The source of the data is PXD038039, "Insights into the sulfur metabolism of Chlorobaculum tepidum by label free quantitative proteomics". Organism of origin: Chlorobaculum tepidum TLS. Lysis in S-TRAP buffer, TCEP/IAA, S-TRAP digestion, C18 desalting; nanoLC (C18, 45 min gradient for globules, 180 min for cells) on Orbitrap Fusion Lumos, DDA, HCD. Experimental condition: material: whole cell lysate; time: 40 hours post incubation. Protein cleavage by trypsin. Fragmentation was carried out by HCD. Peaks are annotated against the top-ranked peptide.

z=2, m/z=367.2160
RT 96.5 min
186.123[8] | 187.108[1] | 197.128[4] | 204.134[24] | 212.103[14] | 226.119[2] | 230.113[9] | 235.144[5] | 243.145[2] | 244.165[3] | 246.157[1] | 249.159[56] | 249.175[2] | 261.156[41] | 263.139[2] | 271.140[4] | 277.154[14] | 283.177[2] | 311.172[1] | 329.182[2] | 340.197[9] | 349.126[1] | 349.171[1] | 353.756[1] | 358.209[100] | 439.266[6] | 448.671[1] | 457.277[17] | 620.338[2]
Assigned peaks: y2 +GK 204.13; y3 +G 261.16; y4 +P 358.21; y5 +V 457.28; y6 +Y 620.34; b2 +LY 277.15; y2-H2O 186.12; y2-NH3 187.11; y3-H2O 243.15; y4-H2O 340.20; a2 249.16; int(VP) 197.13; int(PGG) 212.10; int(YV-CO) 235.14; int(YV) 263.14; int(VPGG) 311.17
Rank 1: LYVPGGK
Match confidence: 99%
Precursor error: +0.6 ppm; Explained intensity: 90%; Observed mass: 732.417 Da; Order not shown by the fragments: G6-K7